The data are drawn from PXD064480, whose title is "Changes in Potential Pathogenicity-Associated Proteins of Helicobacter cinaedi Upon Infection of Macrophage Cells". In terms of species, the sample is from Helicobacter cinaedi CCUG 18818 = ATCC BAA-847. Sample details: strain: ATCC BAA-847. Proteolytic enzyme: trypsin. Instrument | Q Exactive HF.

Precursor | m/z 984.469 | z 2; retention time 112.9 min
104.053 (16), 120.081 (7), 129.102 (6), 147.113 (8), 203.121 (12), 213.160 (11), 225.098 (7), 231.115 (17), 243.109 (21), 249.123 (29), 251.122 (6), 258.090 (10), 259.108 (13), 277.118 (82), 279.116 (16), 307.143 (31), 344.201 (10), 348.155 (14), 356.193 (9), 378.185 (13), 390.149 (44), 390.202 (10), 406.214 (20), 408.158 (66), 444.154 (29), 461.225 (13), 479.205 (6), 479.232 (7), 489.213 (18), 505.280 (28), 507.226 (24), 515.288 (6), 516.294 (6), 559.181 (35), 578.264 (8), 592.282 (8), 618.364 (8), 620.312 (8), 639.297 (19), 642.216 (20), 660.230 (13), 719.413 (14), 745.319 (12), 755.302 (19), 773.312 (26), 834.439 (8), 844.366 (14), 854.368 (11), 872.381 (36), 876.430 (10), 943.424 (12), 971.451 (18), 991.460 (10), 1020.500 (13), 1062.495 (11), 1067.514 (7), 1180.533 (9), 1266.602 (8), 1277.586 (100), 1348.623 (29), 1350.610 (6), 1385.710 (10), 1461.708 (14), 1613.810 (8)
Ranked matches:
1. EFMVLAPC[+57.0215]GEDTIVVC[+57.0215]K [very strong]
Chemical formula: C85H138N20O27S3 | Share of listed intensity explained: 70% | Bond coverage: 14 of 16 | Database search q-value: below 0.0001 | Organism: Helicobacter cinaedi | Order not shown by the fragments: E1-F2, G9-E10
Fragment ions: 147.11 = y1; 307.14 = y2; 406.21 = y3; 505.28 = y4; 618.36 = y5; 719.41 = y6; 834.44 = y7; 1020.50 = y9; 1180.53 = y10; 1277.59 = y11; 639.30 = y11^2; 1348.62 = y12; 1461.71 = y13; 277.12 = b2; 408.16 = b3; 507.23 = b4; 620.31 = b5; 129.10 = y1-H2O; 259.11 = b2-H2O; 390.15 = b3-H2O; 489.21 = b4-H2O; 249.12 = a2; 479.23 = a4; 203.12 = internal MV-CO; 213.16 = internal VL; 231.12 = internal MV; 251.12 = internal FM-CO; 258.09 = internal PC[+57.0215]; 279.12 = internal FM; 344.20 = internal MVL; 378.19 = internal FMV; 444.15 = internal PC[+57.0215]GE; 559.18 = internal PC[+57.0215]GED; 660.23 = internal PC[+57.0215]GEDT; 104.05 = imm(M); 120.08 = imm(F)